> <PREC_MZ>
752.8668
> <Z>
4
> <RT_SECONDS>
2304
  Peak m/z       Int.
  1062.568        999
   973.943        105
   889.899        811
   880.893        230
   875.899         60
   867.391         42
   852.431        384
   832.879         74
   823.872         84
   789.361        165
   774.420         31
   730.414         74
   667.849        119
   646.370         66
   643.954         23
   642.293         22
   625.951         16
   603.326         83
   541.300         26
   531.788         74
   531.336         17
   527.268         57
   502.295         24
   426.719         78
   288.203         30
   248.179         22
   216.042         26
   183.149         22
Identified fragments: -
ID: unidentified
Neutral mass: 3007.438 Da

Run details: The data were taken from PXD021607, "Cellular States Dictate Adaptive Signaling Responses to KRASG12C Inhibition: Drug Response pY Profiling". Material from Homo sapiens was analysed. Recorded for this sample: material: KRAS G12C lung cancer cell lines; genotype: KRAS G12C; extract: phosphotyrosine peptide enrichment (anti-pY-1000 and IMAC). Proteolytic enzyme: trypsin. Instrument for these spectra: Q Exactive.